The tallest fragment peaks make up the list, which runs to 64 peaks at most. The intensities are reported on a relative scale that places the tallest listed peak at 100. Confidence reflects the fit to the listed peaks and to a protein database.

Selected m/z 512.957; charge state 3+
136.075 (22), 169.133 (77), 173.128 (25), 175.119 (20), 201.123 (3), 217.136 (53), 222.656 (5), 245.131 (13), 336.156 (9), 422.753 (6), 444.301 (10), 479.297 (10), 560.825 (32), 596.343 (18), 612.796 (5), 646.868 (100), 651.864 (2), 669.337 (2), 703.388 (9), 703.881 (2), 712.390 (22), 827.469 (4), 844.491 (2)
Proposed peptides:
  LMTAYIATLDIRR 0.99
Matched intensity: 75%; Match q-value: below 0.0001; Protein match: serine-type D-Ala-D-Ala carboxypeptidase (dacA, Q88DM2); Location: 68-80; Residues the ladder does not order: A7-D10, I11-R12
Interpreted peaks: y1 = 175.12, y3 = 444.30, y3^2 = 222.66, y7 = 844.49, y7^2 = 422.75, y8^2 = 479.30, y9^2 = 560.83, y10^2 = 596.34, y11^2 = 646.87, y12^2 = 712.39, b2 = 245.13, y7-NH3 = 827.47, y12-H2O^2 = 703.39, y12-NH3^2 = 703.88, a2 = 217.14, internal TAY = 336.16, imm(Y) = 136.08

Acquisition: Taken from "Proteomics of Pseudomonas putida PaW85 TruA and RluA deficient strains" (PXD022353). The material is from Pseudomonas putida KT2440. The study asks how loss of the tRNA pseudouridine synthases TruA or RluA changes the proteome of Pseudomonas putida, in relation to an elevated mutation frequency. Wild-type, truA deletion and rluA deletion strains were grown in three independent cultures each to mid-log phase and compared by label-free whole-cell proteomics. Sample details: strain: PaW85 (KT2440 isogenic); material: whole cells; genotype: truA deletion; medium: M9 glucose + casamino acids; time: mid-log phase. Cleavage enzyme: trypsin. Instrument of acquisition: LTQ Orbitrap XL.